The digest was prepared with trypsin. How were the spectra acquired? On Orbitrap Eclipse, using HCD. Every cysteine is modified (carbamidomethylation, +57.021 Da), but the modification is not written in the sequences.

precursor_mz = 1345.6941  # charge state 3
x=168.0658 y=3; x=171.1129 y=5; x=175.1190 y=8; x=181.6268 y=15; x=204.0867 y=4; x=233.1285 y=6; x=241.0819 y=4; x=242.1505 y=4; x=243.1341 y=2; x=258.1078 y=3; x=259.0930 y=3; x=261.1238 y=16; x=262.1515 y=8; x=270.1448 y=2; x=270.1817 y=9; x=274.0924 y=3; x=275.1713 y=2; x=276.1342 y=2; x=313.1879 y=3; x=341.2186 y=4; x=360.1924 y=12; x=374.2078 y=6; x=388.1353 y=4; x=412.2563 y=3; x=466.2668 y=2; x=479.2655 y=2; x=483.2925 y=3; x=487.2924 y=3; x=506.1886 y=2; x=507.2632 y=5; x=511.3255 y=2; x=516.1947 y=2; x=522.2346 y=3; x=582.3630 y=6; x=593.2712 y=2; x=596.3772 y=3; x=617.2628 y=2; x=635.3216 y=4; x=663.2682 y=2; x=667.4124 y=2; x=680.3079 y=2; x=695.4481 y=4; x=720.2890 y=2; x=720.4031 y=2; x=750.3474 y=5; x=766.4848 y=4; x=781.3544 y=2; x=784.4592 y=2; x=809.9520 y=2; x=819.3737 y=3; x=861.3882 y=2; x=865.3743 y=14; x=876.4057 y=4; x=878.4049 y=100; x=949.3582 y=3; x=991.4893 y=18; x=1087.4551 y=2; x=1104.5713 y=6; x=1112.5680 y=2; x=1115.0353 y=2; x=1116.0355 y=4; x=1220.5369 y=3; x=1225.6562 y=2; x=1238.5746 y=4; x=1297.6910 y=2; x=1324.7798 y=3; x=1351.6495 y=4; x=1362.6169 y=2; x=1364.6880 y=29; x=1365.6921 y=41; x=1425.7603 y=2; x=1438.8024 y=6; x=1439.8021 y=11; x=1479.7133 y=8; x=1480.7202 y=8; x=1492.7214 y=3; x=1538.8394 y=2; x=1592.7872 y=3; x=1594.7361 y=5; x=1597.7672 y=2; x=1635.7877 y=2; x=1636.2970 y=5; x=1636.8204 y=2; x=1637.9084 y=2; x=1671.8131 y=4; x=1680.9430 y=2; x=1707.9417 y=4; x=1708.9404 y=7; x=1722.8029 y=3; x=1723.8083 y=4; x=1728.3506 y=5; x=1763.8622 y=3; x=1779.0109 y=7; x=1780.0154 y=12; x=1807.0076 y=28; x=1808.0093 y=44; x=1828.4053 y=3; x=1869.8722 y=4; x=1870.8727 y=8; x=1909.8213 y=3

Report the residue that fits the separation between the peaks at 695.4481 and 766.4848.
That is a gap of 71.0367, so it matches alanine (A) (residue mass 71.0371).

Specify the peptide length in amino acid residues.
The peptide is 37 residues long.

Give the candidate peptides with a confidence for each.
VAVLQALASTVNRDPTAVPYVFQDDPYLIPTSAMESR [0.99]

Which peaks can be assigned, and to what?
171.1129 = b2, 175.1190 = y1, 233.1285 = internal-PY-CO, 242.1505 = internal-LQ, 261.1238 = internal-PY, 262.1515 = y2, 270.1448 = internal-PTA, 270.1817 = b3, 276.1342 = internal-FQ, 313.1879 = internal-LQA, 341.2186 = internal-VLQ, 360.1924 = internal-VPY, 374.2078 = internal-PYL, 412.2563 = internal-AVLQ, 466.2668 = internal-PTAVP, 487.2924 = internal-PYLI, 506.1886 = internal-FQDD, 507.2632 = internal-PYVF, 511.3255 = b5, 522.2346 = y4, 582.3630 = b6, 593.2712 = y5, 617.2628 = internal-PTSAME, 635.3216 = internal-PYVFQ, 680.3079 = y6, 695.4481 = b7, 750.3474 = internal-PYVFQD, 766.4848 = b8, 781.3544 = y7, 809.9520 = b16-H2O^2, 878.4049 = y8, 991.4893 = y9, 1104.5713 = y10, 1115.0353 = y19^2, 1364.6880 = y12, 1365.6921 = y12+i, 1438.8024 = b14, 1439.8021 = b14+i, 1479.7133 = y13, 1480.7202 = y13+i, 1594.7361 = y14, 1707.9417 = b17, 1708.9404 = b17+i, 1722.8029 = y15, 1723.8083 = y15+i, 1779.0109 = a18, 1780.0154 = a18+i, 1807.0076 = b18, 1808.0093 = b18+i, 1869.8722 = y16, 1870.8727 = y16+i

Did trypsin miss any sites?
The number of missed sites is 1: after R13.